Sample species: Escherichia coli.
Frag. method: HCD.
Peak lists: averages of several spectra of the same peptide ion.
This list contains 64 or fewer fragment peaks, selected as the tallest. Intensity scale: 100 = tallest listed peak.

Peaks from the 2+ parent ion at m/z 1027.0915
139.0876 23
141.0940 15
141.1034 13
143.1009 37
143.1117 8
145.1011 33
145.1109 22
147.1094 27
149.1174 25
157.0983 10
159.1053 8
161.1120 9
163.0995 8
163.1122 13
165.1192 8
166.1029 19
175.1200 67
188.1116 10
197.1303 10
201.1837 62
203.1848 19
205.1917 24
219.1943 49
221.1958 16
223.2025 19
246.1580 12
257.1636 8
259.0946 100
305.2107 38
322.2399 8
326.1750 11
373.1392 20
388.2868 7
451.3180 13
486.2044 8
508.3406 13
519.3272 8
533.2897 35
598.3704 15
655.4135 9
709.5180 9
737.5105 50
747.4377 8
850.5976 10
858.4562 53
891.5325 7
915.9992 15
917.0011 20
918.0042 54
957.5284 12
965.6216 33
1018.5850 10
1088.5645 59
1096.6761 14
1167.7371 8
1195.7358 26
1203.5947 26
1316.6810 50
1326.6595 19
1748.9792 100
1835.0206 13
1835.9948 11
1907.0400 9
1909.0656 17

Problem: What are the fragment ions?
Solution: 175.12 (y1); 533.29 (y4); 858.46 (y7); 957.53 (y8); 1088.56 (y9); 1203.59 (y10); 1316.68 (y11); 737.51 (b1); 850.60 (b2); 965.62 (b3); 1096.68 (b4); 1195.74 (b5); 257.16 (y2-NH3); 709.52 (a1); 1167.74 (a5); 1018.59 (precursor-NH3^2); 326.18 (internal PVE); 486.20 (internal PVEC[+57.0215]); 305.21 (whole tag)

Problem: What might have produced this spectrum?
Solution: [+304.2054]-K[+304.2054]LDMVPVEC[+57.0215]VVR
Match confidence: secure, 99%

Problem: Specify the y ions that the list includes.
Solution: y1, y4, y7, y8, y9, y10 and y11.

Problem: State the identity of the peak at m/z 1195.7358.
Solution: You are looking at b5 at m/z 1195.7358, which corresponds to the first 5 residues (KLDMV), charge 1+.